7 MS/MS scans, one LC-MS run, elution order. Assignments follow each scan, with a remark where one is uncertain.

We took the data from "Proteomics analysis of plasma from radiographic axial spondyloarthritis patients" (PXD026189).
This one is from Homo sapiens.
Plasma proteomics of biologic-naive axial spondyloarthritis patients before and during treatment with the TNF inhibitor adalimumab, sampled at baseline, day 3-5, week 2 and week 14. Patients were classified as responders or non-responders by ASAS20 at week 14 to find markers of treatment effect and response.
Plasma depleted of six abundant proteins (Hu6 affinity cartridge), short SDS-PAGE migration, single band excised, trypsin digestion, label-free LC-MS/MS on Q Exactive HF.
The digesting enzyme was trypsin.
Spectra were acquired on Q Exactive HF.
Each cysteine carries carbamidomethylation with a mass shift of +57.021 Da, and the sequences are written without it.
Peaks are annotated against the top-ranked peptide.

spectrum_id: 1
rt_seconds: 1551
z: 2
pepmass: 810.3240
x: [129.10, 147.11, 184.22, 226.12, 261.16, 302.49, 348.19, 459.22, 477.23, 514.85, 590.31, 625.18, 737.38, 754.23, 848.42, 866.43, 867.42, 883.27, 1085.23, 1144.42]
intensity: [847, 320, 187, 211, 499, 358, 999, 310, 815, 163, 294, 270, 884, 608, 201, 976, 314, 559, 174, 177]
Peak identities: 147.11 -> y1 +K, 261.16 -> y2 +N, 348.19 -> y3 +S, 477.23 -> y4 +E, 590.31 -> y5 +I, 737.38 -> y6 +F, 866.43 -> y7 +E, 625.18 -> b5, 754.23 -> b6 +E, 883.27 -> b7 +E, 129.10 -> y1-H2O, 459.22 -> y4-H2O, 848.42 -> y7-H2O
Suggested sequence: VNKDDEEFIESNK + an iron(III) ion in place of three protons (+52.911 Da) (site open) - high, 90%
Source protein: Ceruloplasmin (CP, P00450) | Measured neutral mass: 1618.633 Da

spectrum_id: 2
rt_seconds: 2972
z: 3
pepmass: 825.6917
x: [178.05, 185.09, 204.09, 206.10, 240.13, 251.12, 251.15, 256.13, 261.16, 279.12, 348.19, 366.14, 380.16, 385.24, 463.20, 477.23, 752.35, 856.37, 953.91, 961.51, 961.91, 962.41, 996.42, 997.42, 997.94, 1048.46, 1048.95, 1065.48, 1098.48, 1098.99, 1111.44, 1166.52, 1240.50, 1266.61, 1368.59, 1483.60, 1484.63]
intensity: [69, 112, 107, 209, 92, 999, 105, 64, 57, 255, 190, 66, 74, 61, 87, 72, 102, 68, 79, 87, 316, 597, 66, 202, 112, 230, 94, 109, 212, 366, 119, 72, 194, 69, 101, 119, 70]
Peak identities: 261.16 -> y2 +NK, 348.19 -> y3 +S, 477.23 -> y4 +E, 752.35 -> y6 +FQ, 996.42 -> y8 +ED, 1111.44 -> y9 +D, 1240.50 -> y10 +E, 1368.59 -> y11 +K, 1483.60 -> y12 +D, 856.37 -> y14++ +Q[Deamidated]V, 962.41 -> y16++ +PD, 997.94 -> y17++ +A, 1048.46 -> y18++ +T, 1098.99 -> y19++ +T, 279.12 -> b2 +MF, 380.16 -> b3 +T, 463.20 -> b4-H2O, 251.12 -> a2
Suggested sequence: MFTTAPDQ[Deamidated]VDKEDEDFQESNK - low, 50% or MFTTAPDQVDKEDEDFQESNK at M+1 - low, 45%
Source protein: Ceruloplasmin (CP, P00450) | Measured neutral mass: 2474.053 Da

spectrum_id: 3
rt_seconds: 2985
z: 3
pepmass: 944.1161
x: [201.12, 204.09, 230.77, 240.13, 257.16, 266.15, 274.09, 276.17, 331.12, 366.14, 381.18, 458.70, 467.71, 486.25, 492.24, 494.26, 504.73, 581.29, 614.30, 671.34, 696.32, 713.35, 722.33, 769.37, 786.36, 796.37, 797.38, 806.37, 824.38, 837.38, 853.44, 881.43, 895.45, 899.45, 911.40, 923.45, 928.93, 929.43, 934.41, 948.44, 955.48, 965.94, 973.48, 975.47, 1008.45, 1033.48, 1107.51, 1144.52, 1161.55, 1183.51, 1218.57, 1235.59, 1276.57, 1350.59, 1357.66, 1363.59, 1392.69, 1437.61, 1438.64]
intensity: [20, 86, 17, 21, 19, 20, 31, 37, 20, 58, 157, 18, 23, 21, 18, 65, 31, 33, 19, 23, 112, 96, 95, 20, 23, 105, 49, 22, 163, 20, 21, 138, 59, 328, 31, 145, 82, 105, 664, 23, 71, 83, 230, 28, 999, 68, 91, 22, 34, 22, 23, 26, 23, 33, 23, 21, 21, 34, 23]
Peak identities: nothing assigned
Suggested sequence: none found
Measured neutral mass: 2829.326 Da

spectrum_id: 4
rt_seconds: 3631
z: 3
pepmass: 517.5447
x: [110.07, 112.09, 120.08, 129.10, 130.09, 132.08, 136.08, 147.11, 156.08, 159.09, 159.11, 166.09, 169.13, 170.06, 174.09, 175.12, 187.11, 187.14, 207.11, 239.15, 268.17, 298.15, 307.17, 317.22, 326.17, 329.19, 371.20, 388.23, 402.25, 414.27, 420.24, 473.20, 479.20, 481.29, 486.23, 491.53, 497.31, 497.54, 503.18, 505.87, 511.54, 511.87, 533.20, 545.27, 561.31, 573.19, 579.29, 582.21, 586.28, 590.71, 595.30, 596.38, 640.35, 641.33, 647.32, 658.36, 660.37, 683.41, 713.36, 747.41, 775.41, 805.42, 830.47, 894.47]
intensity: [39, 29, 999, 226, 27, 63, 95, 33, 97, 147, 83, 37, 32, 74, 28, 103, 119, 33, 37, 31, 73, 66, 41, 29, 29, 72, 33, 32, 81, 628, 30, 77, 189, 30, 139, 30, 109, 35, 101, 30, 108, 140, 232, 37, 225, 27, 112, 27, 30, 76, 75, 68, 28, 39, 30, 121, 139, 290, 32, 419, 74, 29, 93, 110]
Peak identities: nothing assigned
Suggested sequence: no confident match
Measured neutral mass: 1549.612 Da

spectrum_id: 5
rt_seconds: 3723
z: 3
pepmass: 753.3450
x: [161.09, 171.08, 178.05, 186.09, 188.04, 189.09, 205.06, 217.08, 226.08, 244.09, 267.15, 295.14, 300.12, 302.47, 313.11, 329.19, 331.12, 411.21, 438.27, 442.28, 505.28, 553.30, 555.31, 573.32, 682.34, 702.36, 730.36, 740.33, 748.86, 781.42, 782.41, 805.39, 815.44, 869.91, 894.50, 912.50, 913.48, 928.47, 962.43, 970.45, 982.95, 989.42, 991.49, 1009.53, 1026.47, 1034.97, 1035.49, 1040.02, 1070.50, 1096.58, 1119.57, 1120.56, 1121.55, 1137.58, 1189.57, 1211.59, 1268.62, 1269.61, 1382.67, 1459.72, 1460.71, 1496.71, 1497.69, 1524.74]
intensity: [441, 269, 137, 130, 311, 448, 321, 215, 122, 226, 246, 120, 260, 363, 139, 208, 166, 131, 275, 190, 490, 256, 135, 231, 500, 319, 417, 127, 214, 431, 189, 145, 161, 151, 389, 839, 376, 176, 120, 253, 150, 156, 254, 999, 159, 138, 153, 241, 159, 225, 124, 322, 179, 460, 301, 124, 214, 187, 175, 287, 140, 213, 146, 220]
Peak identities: 438.27 -> y3 +YKK, 553.30 -> y4 +D, 682.34 -> y5 +E, 781.42 -> y6 +V, 894.50 -> y7 +L, 1009.53 -> y8 +D, 1137.58 -> y9 +Q, 1268.62 -> y10 +M, 1382.67 -> y11 +N, 1496.71 -> y12 +N, 748.86 -> y12++, 805.39 -> y13++ +L, 869.91 -> y14++ +E, 970.45 -> y16++ +NS, 1034.97 -> y17++ +Q[Deamidated], 189.09 -> b2 +TS, 989.42 -> b9, 1119.57 -> y9-H2O, 1120.56 -> y9-NH3, 740.33 -> y12-NH3++, 1026.47 -> y17-NH3++, 171.08 -> b2-H2O, 300.12 -> b3-H2O, 161.09 -> a2, 217.08 -> internal-SQ[Deamidated], 244.09 -> internal-Q[Deamidated]N, 313.11 -> internal-SQ[Deamidated]N-H2O, 331.12 -> internal-SQ[Deamidated]N
Suggested sequence: TSQ[Deamidated]NSELNNMQDLVEDYKK at M+1 - moderate, 80% or TSQN[Deamidated]SELNNMQDLVEDYKK at M+1 - very low, 5%
Source protein: Keratin, type II cytoskeletal 2 epidermal (KRT2, P35908) | Measured neutral mass: 2257.013 Da (M+1 peak)

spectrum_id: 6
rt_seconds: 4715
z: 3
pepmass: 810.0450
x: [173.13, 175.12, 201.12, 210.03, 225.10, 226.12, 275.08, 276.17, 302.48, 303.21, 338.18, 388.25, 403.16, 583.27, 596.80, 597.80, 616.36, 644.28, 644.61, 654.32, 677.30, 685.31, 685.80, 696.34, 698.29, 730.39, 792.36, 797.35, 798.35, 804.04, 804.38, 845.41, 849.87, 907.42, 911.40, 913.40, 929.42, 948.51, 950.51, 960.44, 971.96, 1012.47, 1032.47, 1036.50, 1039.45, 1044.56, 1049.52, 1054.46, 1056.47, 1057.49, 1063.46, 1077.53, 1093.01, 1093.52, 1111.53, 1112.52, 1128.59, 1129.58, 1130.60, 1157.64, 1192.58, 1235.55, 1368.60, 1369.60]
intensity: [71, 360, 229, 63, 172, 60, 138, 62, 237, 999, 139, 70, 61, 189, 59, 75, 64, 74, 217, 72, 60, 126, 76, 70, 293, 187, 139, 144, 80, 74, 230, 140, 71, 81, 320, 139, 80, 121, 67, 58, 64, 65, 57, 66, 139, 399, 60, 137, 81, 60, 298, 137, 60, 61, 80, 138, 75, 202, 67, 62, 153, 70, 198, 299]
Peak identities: 175.12 -> y1 +R, 303.21 -> y2 +K, 730.39 -> y7, 845.41 -> y8 +D, 960.44 -> y9 +D, 1093.01 -> y19++, 792.36 -> b13++, 849.87 -> b14++ +D, 1063.46 -> b19++, 226.12 -> b2-H2O, 1054.46 -> b19-H2O++, 804.04 -> parent-H2O+++, 804.38 -> parent-NH3+++
Suggested sequence: DKDQEVLLQTFLDDASPGDKR plus a calcium ion in place of two protons (+37.947 Da), site not determined - low, 40%
Measured neutral mass: 2427.113 Da

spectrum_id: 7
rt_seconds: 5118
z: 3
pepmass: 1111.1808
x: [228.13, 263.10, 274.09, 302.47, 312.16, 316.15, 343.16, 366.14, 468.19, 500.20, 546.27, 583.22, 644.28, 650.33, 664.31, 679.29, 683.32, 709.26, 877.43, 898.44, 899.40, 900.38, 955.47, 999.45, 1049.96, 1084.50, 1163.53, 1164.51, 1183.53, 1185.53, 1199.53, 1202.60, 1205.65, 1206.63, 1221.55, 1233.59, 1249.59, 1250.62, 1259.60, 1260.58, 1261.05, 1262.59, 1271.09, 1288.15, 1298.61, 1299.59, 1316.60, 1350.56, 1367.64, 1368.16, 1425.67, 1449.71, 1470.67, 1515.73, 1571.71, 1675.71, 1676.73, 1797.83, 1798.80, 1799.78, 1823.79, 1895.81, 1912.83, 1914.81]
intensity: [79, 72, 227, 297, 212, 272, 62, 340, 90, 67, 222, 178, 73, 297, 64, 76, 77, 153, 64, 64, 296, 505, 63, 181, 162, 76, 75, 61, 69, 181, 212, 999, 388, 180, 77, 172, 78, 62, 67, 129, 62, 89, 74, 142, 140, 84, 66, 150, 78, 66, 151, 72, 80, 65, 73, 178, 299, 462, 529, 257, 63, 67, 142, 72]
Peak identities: 546.27 -> y5, 683.32 -> y6 +H, 900.38 -> y8 +GC, 999.45 -> y9 +V, 1185.53 -> y10 +W, 1298.61 -> y11 +L, 1470.67 -> y13 +GD, 1571.71 -> y14 +T, 1797.83 -> y16 +PE, 899.40 -> y16++, 1912.83 -> y17 +D, 1049.96 -> y19++ +SV, 1163.53 -> y21++ +NI, 316.15 -> b3 +SLD, 679.29 -> b6 +FN[Deamidated]T, 1233.59 -> b11, 1895.81 -> y17-NH3, 312.16 -> internal-VDP, 343.16 -> internal-DNI
Suggested sequence: SLDFN[Deamidated]TLVDNISVDPETGDLWVGCHPNGMK - high, 85%
Elemental formula: C144H219N37O50S2 | Source protein: Serum paraoxonase/arylesterase 1 (PON1, P27169) | Measured neutral mass: 3330.521 Da | Order not fixed by the main ion series: S1-D3, F4-T6, L7-D9, N10-I11, S12-V13, P15-E16, G18-D19, G23-C24, P26-K30